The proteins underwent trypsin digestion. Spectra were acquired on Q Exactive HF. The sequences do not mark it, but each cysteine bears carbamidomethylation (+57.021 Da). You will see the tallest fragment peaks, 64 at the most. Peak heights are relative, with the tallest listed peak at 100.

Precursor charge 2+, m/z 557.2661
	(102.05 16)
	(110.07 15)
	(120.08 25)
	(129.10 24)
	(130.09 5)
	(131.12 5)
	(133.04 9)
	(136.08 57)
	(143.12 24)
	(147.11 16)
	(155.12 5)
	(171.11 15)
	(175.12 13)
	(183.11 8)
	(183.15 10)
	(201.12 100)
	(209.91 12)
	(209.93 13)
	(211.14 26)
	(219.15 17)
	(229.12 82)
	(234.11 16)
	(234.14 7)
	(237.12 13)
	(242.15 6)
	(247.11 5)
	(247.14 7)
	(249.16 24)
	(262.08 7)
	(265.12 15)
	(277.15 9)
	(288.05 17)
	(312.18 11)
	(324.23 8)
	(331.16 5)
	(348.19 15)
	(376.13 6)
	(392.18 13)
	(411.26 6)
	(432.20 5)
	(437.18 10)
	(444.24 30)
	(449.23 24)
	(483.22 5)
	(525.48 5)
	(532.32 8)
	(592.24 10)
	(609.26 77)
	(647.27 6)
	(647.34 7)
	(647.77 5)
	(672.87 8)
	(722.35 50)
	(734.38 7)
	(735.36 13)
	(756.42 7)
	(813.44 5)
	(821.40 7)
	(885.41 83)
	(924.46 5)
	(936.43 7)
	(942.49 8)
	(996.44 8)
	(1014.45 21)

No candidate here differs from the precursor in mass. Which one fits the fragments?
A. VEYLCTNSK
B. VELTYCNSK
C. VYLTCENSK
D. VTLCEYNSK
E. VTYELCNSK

Candidate A, VEYLCTNSK.

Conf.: secure, 99%
Fragment matches:
m/z 102.05: imm E
m/z 129.10: y1-H2O
m/z 130.09: y1-NH3
m/z 133.04: imm C(cam)
m/z 136.08: imm Y
m/z 147.11: y1
m/z 201.12: a2
m/z 229.12: b2
m/z 234.14: y2
m/z 249.16: internal-YL-CO
m/z 262.08: internal-CT
m/z 277.15: internal-YL
m/z 331.16: y3-NH3
m/z 348.19: y3
m/z 376.13: internal-CTN
m/z 392.18: b3
m/z 432.20: y4-NH3
m/z 437.18: internal-YLC
m/z 449.23: y4
m/z 592.24: y5-NH3
m/z 609.26: y5
m/z 722.35: y6
m/z 885.41: y7
m/z 996.44: y8-H2O
m/z 1014.45: y8